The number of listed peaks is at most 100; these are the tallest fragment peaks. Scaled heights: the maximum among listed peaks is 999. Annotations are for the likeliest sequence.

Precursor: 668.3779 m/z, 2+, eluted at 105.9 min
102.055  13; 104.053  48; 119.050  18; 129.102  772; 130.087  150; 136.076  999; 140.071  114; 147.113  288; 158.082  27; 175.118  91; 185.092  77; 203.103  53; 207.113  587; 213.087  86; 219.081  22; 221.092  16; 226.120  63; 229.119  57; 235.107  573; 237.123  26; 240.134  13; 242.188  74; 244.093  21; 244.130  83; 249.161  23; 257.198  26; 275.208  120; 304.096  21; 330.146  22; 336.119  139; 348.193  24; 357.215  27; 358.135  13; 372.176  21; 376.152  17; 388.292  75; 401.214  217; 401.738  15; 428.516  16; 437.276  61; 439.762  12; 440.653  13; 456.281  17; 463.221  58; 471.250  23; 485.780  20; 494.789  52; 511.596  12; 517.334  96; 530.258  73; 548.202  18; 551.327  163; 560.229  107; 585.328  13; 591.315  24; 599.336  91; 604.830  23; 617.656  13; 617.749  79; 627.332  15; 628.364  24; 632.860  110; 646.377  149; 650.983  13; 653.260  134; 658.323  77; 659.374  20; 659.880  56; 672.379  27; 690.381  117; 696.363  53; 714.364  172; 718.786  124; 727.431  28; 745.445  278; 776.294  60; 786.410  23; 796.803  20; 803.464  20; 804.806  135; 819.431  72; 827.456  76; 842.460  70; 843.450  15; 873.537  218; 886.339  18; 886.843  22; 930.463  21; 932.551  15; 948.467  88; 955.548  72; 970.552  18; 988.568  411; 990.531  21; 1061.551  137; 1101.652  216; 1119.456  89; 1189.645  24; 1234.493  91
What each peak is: 147.113 y1; 275.208 y2; 388.292 y3; 517.334 y4; 646.377 y5; 745.445 y6; 873.537 y7; 437.276 y7^2; 988.568 y8; 494.789 y8^2; 1101.652 y9; 551.327 y9^2; 632.860 y10^2; 235.107 b2; 348.193 b3; 463.221 b4; 591.315 b5; 690.381 b6; 819.431 b7; 948.467 b8; 1061.551 b9; 1189.645 b10; 129.102 y1-18; 130.087 y1-17; 257.198 y2-18; 628.364 y5-18; 727.431 y6-18; 970.552 y8-18; 485.780 y8-18^2; 672.379 b6-18; 401.214 b7-18^2; 930.463 b8-18; 207.113 a2; 659.374 prec-18^2; 229.119 IN(deam) internal; 242.188 LK internal; 244.130 N(deam)K internal; 357.215 IN(deam)K internal; 372.176 EEL internal; 456.281 IN(deam)KV internal; 102.055 E immonium; 136.076 Y immonium
Best hit: AYIN(deam)KVEELKK
P(correct): 99%
Competing matches: none close
Molecular formula: C61H102N14O19
Calculated monoisotopic mass: 1334.7446 Da
Cleavages seen: 10 of 10
Species: Homo sapiens

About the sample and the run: The sample originates from Homo sapiens. Recorded for this sample: material: cell line; strain: PEO1. The digesting enzyme was trypsin. Tandem mass spectra were obtained by HCD.